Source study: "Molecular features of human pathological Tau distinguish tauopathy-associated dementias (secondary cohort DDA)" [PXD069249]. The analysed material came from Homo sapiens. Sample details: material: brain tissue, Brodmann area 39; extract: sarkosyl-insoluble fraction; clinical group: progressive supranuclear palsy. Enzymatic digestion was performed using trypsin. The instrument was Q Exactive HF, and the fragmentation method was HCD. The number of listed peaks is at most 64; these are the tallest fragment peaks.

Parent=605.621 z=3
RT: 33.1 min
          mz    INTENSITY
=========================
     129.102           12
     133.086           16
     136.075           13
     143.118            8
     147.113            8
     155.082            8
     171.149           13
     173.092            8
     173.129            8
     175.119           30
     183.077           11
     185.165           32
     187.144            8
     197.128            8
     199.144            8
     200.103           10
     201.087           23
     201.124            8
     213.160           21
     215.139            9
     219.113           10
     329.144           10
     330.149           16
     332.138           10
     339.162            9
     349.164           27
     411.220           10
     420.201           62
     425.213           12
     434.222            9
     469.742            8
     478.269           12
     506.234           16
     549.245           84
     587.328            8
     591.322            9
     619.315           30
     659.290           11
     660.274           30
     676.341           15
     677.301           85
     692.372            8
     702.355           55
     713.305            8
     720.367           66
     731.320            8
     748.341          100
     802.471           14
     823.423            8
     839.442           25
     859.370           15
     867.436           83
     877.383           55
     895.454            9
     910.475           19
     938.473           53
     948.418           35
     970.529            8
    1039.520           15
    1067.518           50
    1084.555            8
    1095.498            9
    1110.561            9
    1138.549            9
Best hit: DRYALTFAEAQEAC(pam)R
Match probability: 0.99
PTMs: propionamide on C14
Molecular formula: C77H119N23O26S
Calculated monoisotopic mass: 1813.8417 Da
Backbone bonds with an ion: 11 of 14
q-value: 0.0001
Species: Homo sapiens
Precursor neutral mass: 1813.841 Da
Order taken from the database: D1-A4
Ion assignments:
m/z 175.119: y1
m/z 349.164: y2
m/z 420.201: y3
m/z 549.245: y4
m/z 677.301: y5
m/z 748.341: y6
m/z 877.383: y7
m/z 948.418: y8
m/z 1095.498: y9
m/z 506.234: b4
m/z 619.315: b5
m/z 720.367: b6
m/z 867.436: b7
m/z 434.222: b7 2+
m/z 938.473: b8
m/z 469.742: b8 2+
m/z 1067.518: b9
m/z 1138.549: b10
m/z 332.138: y2-NH3
m/z 659.290: y5-H2O
m/z 660.274: y5-NH3
m/z 330.149: y5-H2O 2+
m/z 731.320: y6-NH3
m/z 859.370: y7-H2O
m/z 702.355: b6-H2O
m/z 425.213: b7-H2O 2+
m/z 591.322: a5
m/z 692.372: a6
m/z 839.442: a7
m/z 910.475: a8
m/z 1039.520: a9
m/z 1110.561: a10
m/z 173.092: AE-CO internal
m/z 183.077: AE-H2O internal
m/z 187.144: LT-CO internal
m/z 197.128: LT-H2O internal
m/z 200.103: AQ internal
m/z 201.087: AE internal
m/z 215.139: LT internal
m/z 219.113: FA internal
m/z 329.144: EAQ internal
m/z 136.075: immonium Y